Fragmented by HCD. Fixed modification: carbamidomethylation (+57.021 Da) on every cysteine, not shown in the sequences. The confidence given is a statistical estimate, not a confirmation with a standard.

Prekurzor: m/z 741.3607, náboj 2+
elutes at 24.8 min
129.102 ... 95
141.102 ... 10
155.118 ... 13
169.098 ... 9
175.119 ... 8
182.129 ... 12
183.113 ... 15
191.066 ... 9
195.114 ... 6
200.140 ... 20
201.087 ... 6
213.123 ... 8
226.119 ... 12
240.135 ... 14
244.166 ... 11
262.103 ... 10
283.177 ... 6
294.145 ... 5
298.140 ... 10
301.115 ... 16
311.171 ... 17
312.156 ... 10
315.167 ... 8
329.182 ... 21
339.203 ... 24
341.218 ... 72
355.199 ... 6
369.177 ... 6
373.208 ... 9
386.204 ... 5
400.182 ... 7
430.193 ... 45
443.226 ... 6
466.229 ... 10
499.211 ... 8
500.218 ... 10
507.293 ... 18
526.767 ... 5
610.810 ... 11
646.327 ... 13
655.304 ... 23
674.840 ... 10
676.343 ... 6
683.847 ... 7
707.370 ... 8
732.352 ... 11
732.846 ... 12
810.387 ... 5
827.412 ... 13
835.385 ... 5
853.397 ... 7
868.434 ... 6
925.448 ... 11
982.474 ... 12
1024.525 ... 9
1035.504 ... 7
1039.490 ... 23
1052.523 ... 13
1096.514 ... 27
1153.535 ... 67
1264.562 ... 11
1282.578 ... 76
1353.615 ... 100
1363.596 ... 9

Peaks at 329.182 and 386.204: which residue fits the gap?
Between the peaks lies a gap of 57.022, matching glycine (G), for which the residue mass is 57.021.

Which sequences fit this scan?
KAEGGGGGGRPGAPAAGD
Probability correct: 0.99

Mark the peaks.
141.102 = int AP-CO, 169.098 = int AP, 182.129 = b2-H2O, 183.113 = b2-NH3, 191.066 = y2, 200.140 = b2, 201.087 = int AE, 226.119 = int PGA, 240.135 = int APA, 262.103 = y3, 301.115 = int EGGG, 311.171 = b3-H2O, 312.156 = b3-NH3, 329.182 = b3, 369.177 = b4-NH3, 386.204 = b4, 430.193 = y5, 443.226 = b5, 526.767 = b13 2+, 610.810 = b15 2+, 646.327 = b16 2+, 655.304 = y8, 674.840 = b17 2+, 732.352 = p-H2O 2+, 732.846 = p-NH3 2+, 810.387 = b10-NH3, 827.412 = b10, 868.434 = y10, 925.448 = y11, 982.474 = y12, 1024.525 = a13, 1035.504 = b13-NH3, 1039.490 = y13, 1052.523 = b13, 1096.514 = y14, 1153.535 = y15, 1264.562 = y16-H2O, 1282.578 = y16, 1353.615 = y17

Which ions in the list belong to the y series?
y2, y3, y5, y8, y10, y11, y12, y13, y14, y15, y16 and y17.

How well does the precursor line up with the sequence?
The theoretical m/z is 741.3582, which gives an error of +3.4 ppm.